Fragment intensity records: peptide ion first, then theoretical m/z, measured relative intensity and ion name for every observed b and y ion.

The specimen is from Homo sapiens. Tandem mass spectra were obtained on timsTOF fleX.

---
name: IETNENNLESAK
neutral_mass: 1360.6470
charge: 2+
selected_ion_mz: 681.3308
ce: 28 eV
mz_array: [458.225,587.267,775.394,815.353,904.437,1018.480,1119.528]
intensity_array: [73,38,52,82,100,86,91]
annotation: ["b4","b5","y7","b7","y8","y9","y10"]

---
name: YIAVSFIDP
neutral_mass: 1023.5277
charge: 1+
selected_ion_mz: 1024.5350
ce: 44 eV
mz_array: [277.155,348.192,447.260,491.250,534.292,578.282,677.350,681.361,748.388,794.445,909.472]
intensity_array: [17,58,30,63,32,46,42,68,36,70,100]
annotation: ["b2","b3","b4","y4","b5","y5","y6","b6","y7","b7","b8"]

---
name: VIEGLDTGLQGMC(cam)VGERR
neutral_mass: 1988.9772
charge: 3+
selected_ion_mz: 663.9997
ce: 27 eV
mz_array: [213.160,342.202,399.224,512.308,627.335,631.808,682.332,739.846,824.898,889.420,945.962,1092.504]
intensity_array: [48,25,27,47,22,28,83,100,46,76,25,4]
annotation: ["b2","b3","b4","b5","b6","y11²⁺","y12²⁺","y13²⁺","y15²⁺","y16²⁺","y17²⁺","y9"]

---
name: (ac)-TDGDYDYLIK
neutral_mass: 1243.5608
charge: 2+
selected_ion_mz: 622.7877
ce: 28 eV
mz_array: [260.197,316.114,373.281,431.141,536.344,651.371,709.231,814.435,929.461,986.483,1101.510]
intensity_array: [46,49,39,48,49,68,15,100,39,39,34]
annotation: ["y2","b3","y3","b4","y4","y5","b6","y6","y7","y8","y9"]

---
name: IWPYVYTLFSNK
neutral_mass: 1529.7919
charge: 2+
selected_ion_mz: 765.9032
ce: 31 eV
mz_array: [300.171,560.287,608.340,659.355,709.388,872.451,971.520,1231.636]
intensity_array: [94,46,100,49,71,63,35,100]
annotation: ["b2","b4","y5","b5","y6","y7","y8","y10"]

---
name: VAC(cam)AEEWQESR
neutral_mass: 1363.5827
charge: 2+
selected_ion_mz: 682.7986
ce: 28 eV
mz_array: [262.151,331.143,391.194,402.181,519.252,531.223,660.266,705.331,834.374,846.345,963.417,974.404,1034.454,1103.446,1194.484,1265.521]
intensity_array: [62,90,100,49,80,78,95,39,59,45,99,54,37,46,10,21]
annotation: ["y2","b3","y3","b4","y4","b5","b6","y5","y6","b7","y7","b8","y8","b9","y9","y10"]